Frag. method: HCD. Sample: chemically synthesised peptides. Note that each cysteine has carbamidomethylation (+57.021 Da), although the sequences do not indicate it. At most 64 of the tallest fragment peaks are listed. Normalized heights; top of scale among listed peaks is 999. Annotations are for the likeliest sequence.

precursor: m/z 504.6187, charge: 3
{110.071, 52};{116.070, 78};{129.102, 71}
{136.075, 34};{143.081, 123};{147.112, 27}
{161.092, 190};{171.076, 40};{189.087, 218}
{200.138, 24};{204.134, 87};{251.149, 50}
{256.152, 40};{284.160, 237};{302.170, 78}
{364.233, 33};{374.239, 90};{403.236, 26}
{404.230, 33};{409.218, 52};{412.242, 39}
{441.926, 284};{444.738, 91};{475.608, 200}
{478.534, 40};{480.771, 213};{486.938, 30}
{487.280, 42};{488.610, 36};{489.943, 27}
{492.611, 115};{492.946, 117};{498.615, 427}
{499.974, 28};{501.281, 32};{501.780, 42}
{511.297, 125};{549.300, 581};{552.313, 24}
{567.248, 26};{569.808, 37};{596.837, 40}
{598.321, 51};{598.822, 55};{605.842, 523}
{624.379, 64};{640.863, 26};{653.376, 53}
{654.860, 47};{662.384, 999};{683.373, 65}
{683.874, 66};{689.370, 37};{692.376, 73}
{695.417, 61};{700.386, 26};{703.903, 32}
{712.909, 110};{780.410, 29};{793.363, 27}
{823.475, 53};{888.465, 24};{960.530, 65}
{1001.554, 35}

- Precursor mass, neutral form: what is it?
  Using (m/z − 1.00728) × 3, the mass is 1510.834 Da.

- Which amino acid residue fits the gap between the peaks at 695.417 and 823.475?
  The match is glutamine (Q): gap 128.058, residue mass 128.059.

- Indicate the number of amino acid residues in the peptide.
  14 residues long.

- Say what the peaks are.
  m/z 110.071: Imm-H
m/z 129.102: y1-H2O
m/z 147.112: y1
m/z 161.092: a2
m/z 171.076: b2-H2O
m/z 189.087: b2
m/z 204.134: y2
m/z 251.149: int IH
m/z 256.152: y5++
m/z 284.160: b3-H2O
m/z 302.170: b3
m/z 364.233: int LIH
m/z 374.239: y4
m/z 404.230: y11+++
m/z 409.218: b7++
m/z 412.242: y8++
m/z 441.926: y12+++
m/z 444.738: b8++
m/z 475.608: y13+++
m/z 480.771: y9++
m/z 498.615: precursor-H2O+++
m/z 501.281: b9++
m/z 511.297: y5
m/z 549.300: y10++
m/z 552.313: b5
m/z 569.808: b10++
m/z 598.321: b11++
m/z 598.822: b11++ isotope
m/z 605.842: y11++
m/z 624.379: y6
m/z 654.860: b12++
m/z 662.384: y12++
m/z 683.373: b13++
m/z 683.874: b13++ isotope
m/z 689.370: b6
m/z 695.417: y7
m/z 703.903: y13-H2O++
m/z 712.909: y13++
m/z 823.475: y8
m/z 888.465: b8
m/z 960.530: y9
m/z 1001.554: b9

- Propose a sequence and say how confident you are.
  STLIHHQAIHGIGK
Est. probability: 99%
Other possibilities: none